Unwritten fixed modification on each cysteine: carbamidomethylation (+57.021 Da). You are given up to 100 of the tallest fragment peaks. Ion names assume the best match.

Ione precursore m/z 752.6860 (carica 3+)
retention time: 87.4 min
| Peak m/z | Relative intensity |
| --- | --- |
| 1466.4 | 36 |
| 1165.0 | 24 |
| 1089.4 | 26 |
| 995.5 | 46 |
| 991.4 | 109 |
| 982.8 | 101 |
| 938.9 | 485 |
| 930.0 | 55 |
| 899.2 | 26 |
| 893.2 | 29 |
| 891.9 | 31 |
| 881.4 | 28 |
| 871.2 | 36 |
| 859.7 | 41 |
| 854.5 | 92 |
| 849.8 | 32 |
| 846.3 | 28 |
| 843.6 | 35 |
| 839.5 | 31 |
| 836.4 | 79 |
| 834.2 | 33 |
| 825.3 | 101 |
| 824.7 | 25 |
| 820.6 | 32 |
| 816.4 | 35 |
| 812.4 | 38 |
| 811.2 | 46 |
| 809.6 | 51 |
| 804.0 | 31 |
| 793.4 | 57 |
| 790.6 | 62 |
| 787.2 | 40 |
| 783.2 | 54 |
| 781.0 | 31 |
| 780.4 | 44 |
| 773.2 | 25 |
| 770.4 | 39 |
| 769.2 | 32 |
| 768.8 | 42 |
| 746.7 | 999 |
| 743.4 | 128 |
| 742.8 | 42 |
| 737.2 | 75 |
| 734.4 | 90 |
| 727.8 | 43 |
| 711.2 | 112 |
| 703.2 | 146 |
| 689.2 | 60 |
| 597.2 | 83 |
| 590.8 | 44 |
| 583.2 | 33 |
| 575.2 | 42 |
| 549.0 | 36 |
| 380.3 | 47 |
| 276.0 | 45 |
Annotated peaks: 380.3 is b3+, 575.2 is y10++, 703.2 is y6-H2O+ or b6-H2O+, 711.2 is b13++ or y13++, 746.7 is parent-H2O+++, 825.3 is b15++ or y15++, 938.9 is y17++, 982.8 is b18-NH3++, 991.4 is b18++, 995.5 is y18++
Match: EHIPMLDASLANKDNESDTR [fairly high, 90%]
Elemental formula: C92H150N28O36S; Calculated mass: 2255.0488 Da; Mass error: -5.6 ppm; Cleavages seen: 4 of 19; Protein: Stress protein (dsmv_3508, S7T803); Residues: 87-106; Taxon: Desulfococcus multivorans; Observed mass: 2255.036 Da; Residues whose order the peaks leave open: E1-H2, P4-L10, A11-D18, T19-R20

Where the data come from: Biological source: Desulfococcus multivorans DSM 2059. Experimental condition: strain: 1be1 (DSM 2059); material: cells; extract: whole-cell lysate, tryptic digest (soluble proteins, shotgun). Digest: trypsin. Instrument of acquisition: Bruker Daltonics amaZon series. Fragments were measured at unit resolution, so match them within 0.5 m/z.